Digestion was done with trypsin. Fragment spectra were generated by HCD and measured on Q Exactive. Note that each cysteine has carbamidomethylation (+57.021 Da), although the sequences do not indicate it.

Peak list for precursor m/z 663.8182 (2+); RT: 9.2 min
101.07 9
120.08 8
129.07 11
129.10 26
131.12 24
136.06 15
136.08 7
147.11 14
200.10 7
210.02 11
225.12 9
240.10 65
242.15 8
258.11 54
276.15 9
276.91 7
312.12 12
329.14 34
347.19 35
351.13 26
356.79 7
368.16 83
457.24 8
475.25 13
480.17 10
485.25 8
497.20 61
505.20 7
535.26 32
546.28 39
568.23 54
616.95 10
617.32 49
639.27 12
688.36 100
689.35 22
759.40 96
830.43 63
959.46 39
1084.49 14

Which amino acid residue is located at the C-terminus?
K = lysine.

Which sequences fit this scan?
1) [Gln->pyro-Glu]-QQQEAAAAAQAEK: 0.99

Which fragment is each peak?
147.11 = y_1 | 276.15 = y_2 | 347.19 = y_3 | 475.25 = y_4 | 546.28 = y_5 | 617.32 = y_6 | 688.36 = y_7 | 759.40 = y_8 | 830.43 = y_9 | 240.10 = b_2 | 368.16 = b_3 | 497.20 = b_4 | 568.23 = b_5 | 639.27 = b_6 | 129.10 = y_1-H2O | 457.24 = y_4-H2O | 535.26 = y_11-H2O 2+ | 351.13 = b_3-NH3 | 480.17 = b_4-NH3 | 200.10 = AQ internal | 258.11 = QE internal | 329.14 = QEA internal | 101.07 = immonium Q

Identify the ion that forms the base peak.
The peak at m/z 688.36 is y_7: the last 7 residues (AAAQAEK), charge 1+.

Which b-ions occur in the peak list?
b2, b3, b4, b5 and b6.

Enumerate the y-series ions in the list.
y1, y2, y3, y4, y5, y6, y7, y8 and y9.

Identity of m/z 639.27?
At m/z 639.27 the ion is b_6, which denotes the first 6 residues (QQQEAA), charge 1+.